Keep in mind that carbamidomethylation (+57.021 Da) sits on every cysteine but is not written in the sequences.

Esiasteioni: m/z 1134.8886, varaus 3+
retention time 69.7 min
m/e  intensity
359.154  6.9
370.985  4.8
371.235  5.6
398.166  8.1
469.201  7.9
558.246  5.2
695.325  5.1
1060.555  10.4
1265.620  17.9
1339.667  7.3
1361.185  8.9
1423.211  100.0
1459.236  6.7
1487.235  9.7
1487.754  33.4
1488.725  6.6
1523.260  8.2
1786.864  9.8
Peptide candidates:
* ASAEAGAPAFGFINAVQNEREPDSAPVLTMWR (prob. 0.60)
Ions assigned:
1060.56	y9
1265.62	y22²⁺
1423.21	y25²⁺ +PAF
1487.24	y27²⁺ +GA
359.15	b4
558.25	b7 +AGA
469.20	b6-H2O

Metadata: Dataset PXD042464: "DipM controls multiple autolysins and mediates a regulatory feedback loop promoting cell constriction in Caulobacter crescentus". Sample organism: Caulobacter vibrioides. Sample details: strain: NA1000 derivative; material: cells; extract: anti-FLAG co-immunoprecipitation after formaldehyde crosslinking. Protein digestion was performed with trypsin. The fragmentation method was HCD, and the measurements were made on Q Exactive Plus.